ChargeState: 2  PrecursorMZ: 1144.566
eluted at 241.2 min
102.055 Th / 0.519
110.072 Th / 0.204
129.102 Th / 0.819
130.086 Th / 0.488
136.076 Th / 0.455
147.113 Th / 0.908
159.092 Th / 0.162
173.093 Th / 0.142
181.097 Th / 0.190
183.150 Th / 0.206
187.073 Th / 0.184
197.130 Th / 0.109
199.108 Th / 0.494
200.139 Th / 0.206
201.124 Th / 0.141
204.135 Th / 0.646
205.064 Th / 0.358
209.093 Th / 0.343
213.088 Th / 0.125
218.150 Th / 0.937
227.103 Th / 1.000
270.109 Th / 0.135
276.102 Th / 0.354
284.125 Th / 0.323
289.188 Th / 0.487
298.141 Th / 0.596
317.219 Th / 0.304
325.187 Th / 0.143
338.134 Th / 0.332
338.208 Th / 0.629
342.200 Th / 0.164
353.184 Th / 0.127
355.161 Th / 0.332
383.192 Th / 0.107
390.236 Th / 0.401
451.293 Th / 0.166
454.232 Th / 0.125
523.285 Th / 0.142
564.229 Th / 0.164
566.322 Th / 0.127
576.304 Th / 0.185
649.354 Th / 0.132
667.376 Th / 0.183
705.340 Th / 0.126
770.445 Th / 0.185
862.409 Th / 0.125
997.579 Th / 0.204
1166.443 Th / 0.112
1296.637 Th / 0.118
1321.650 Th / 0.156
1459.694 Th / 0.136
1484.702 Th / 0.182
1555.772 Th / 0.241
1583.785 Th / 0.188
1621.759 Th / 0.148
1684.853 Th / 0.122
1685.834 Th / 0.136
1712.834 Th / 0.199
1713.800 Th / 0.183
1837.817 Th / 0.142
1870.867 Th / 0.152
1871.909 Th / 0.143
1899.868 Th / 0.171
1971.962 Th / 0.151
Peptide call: [Gln->pyro-Glu]-QILLDTYYGRDYVEGETAAK
Certainty: 99%
PTMs: cyclisation to pyroglutamate on the N-terminus
Calculated mass: 2287.1008 Da
Share of listed intensity explained: 46%
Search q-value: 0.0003
Neutral mass: 2287.117 Da
Stretches of unproven order: Q1-L3, Y7-D11, G15-E16
Peak identities:
102.055 Th / 0.519 (immonium E)
110.072 Th / 0.204 (?)
129.102 Th / 0.819 (y1-H2O)
130.086 Th / 0.488 (y1-NH3)
136.076 Th / 0.455 (immonium Y)
147.113 Th / 0.908 (y1)
159.092 Th / 0.162 (?)
173.093 Th / 0.142 (?)
181.097 Th / 0.190 (?)
183.150 Th / 0.206 (?)
187.073 Th / 0.184 (?)
197.130 Th / 0.109 (a2)
199.108 Th / 0.494 (?)
200.139 Th / 0.206 (y2-H2O)
201.124 Th / 0.141 (y2-NH3)
204.135 Th / 0.646 (?)
205.064 Th / 0.358 (?)
209.093 Th / 0.343 (?)
213.088 Th / 0.125 (?)
218.150 Th / 0.937 (y2)
227.103 Th / 1.000 (?)
270.109 Th / 0.135 (?)
276.102 Th / 0.354 (?)
284.125 Th / 0.323 (?)
289.188 Th / 0.487 (y3)
298.141 Th / 0.596 (?)
317.219 Th / 0.304 (?)
325.187 Th / 0.143 (?)
338.134 Th / 0.332 (?)
338.208 Th / 0.629 (b3)
342.200 Th / 0.164 (?)
353.184 Th / 0.127 (?)
355.161 Th / 0.332 (?)
383.192 Th / 0.107 (?)
390.236 Th / 0.401 (y4)
451.293 Th / 0.166 (b4)
454.232 Th / 0.125 (?)
523.285 Th / 0.142 (?)
564.229 Th / 0.164 (?)
566.322 Th / 0.127 (b5)
576.304 Th / 0.185 (y6)
649.354 Th / 0.132 (b6-H2O)
667.376 Th / 0.183 (b6)
705.340 Th / 0.126 (y7)
770.445 Th / 0.185 (?)
862.409 Th / 0.125 (?)
997.579 Th / 0.204 (?)
1166.443 Th / 0.112 (?)
1296.637 Th / 0.118 (?)
1321.650 Th / 0.156 (b11)
1459.694 Th / 0.136 (?)
1484.702 Th / 0.182 (b12)
1555.772 Th / 0.241 (?)
1583.785 Th / 0.188 (b13)
1621.759 Th / 0.148 (y14)
1684.853 Th / 0.122 (?)
1685.834 Th / 0.136 (?)
1712.834 Th / 0.199 (b14)
1713.800 Th / 0.183 (?)
1837.817 Th / 0.142 (y16)
1870.867 Th / 0.152 (?)
1871.909 Th / 0.143 (?)
1899.868 Th / 0.171 (?)
1971.962 Th / 0.151 (?)

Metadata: Peptides were produced with trypsin as the protease. Fragmentation: HCD; instrument: orbitrap.